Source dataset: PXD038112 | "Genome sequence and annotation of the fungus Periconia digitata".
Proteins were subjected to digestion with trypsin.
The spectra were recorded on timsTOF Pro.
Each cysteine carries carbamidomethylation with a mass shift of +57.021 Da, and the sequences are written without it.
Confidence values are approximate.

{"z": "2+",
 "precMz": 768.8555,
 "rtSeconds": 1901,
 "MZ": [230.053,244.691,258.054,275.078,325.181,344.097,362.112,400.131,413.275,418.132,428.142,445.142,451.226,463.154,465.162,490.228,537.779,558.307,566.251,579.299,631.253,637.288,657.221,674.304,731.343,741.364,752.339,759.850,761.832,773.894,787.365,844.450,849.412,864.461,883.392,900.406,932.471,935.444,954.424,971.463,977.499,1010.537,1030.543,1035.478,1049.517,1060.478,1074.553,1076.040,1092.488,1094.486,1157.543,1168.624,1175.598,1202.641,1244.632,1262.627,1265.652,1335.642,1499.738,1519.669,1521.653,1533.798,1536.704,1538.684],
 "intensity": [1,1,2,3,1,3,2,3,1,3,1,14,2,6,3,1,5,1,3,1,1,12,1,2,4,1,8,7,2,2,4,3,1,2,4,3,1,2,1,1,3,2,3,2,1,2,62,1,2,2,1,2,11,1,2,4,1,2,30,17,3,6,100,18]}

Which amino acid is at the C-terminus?
Arginine, symbol R.

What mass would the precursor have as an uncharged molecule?
Mass (neutral) 1535.696 Da, computed as (m/z − 1.00728) × 2.

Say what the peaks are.
  258.054 b2-NH3
  275.078 b2
  344.097 b3-H2O
  362.112 b3
  445.142 b4-H2O
  451.226 y3
  463.154 b4
  537.779 y9++
  566.251 y4
  579.299 y10-H2O++
  637.288 y5
  657.221 b6-NH3
  759.850 p-H2O++
  883.392 b8-NH3
  900.406 b8
  954.424 b9-NH3
  971.463 b9
  977.499 y8
  1074.553 y9
  1175.598 y10
  1244.632 y11-H2O
  1262.627 y11
  1536.704 p

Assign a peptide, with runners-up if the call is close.
CNSTPNIIADFER
P(correct): 99%
Alternative assignments: none in contention

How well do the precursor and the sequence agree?
Error in ppm: -4.8 (calculated m/z 768.8592).

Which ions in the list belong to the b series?
b2, b3, b4, b8 and b9.

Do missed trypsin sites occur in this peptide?
Missed sites: 0.